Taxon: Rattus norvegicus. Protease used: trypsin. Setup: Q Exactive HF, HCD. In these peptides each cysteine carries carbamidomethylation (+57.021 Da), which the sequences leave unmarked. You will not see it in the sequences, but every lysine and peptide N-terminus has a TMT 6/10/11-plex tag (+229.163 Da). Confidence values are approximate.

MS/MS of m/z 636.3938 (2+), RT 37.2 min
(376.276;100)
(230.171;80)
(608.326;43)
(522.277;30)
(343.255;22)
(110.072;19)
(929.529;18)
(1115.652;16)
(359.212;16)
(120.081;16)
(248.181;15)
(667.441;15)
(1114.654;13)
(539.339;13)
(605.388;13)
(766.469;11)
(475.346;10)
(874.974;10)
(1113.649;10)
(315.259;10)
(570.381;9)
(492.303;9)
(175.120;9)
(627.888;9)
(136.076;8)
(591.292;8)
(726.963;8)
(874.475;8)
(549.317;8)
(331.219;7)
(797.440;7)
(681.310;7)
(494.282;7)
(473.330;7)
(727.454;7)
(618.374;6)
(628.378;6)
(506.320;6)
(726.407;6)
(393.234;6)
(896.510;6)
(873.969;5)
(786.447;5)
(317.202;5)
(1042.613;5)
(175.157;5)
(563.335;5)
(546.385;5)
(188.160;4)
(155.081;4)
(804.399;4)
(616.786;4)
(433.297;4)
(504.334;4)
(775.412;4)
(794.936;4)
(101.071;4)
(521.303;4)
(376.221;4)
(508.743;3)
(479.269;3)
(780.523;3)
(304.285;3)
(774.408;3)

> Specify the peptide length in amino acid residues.
Residue count: 7.

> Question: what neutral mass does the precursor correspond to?
First m/z − 1.00728, then × 2: 1270.773 Da.

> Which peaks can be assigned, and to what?
376.28  y1 +K
475.35  y2 +V
546.39  y3 +A
766.47  y5 +GY
929.53  y6 +Y
343.26  b1 +I
506.32  b2 +Y
563.34  b3 +G
726.41  b4 +Y
797.44  b5 +A
896.51  b6 +V
315.26  a1
627.89  p-NH3 2+
136.08  imm. Y
230.17  tag ion

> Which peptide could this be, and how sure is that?
IYGYAVK
ID confidence: very high, 98%
Alternative assignments: none in contention

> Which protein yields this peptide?
Methyltransferase like 7A, isoform CRA_a (Mettl7a, A6KCI6), residues 187 to 193.

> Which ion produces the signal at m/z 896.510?
m/z 896.510 represents b6, namely the first 6 residues (IYGYAV), charge 1+.

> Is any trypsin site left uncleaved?
No missed sites.